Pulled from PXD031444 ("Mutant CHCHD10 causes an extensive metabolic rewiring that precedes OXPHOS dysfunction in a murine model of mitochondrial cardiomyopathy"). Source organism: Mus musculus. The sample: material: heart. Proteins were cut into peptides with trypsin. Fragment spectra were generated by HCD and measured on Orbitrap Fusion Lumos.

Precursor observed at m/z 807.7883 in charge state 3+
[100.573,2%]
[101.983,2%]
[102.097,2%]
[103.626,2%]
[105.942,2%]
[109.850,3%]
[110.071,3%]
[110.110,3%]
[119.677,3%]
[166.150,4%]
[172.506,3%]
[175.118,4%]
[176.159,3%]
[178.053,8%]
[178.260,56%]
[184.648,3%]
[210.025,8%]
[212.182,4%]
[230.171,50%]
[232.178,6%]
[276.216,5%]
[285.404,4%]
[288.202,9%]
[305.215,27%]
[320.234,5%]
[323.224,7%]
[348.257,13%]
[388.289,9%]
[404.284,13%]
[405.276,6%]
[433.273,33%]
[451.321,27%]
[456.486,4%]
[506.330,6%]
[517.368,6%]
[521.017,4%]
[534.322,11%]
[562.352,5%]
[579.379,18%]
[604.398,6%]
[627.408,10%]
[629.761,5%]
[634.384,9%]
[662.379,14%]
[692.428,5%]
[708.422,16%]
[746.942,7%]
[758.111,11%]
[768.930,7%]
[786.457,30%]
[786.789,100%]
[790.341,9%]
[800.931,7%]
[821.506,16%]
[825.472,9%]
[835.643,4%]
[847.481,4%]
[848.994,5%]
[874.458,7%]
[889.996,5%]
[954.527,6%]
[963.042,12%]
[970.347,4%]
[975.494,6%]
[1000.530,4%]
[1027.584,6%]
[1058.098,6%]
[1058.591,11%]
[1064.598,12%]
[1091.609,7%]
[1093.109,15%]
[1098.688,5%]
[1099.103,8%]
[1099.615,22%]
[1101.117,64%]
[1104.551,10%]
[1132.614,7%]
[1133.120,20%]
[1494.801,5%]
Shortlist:
1. (tmtpro)-QTQM(ox)ETEK(tmtpro)LEQK(tmtpro) (0.99)
Chemical formula: C85[13C]21H180N20[15N]6O34S
Mass error: +1.2 ppm
Matched intensity: 28%
Cleavages seen: 8 of 11
From protein: Presequence protease, mitochondrial (Pitrm1, Q8K411)
Protein's organism: Mus musculus
Observed mass: 2420.343 Da
Identified fragments: 433.27 (b(1)), 786.46 (parent-CH4SO^3), 305.22 (whole tag), 451.32 (y(1)), 579.38 (y(2)), 708.42 (y(3)), 821.51 (y(4)), 662.38 (b(3)), 534.32 (b(2)), 627.41 (y(5)^2), 1104.55 (b(7)-CH4SO), 634.38 (a(3)), 874.46 (b(5)-CH4SO), 800.93 (b(8)^2), 405.28 (a(1)), 506.33 (a(2)), 562.35 (y(2)-NH3)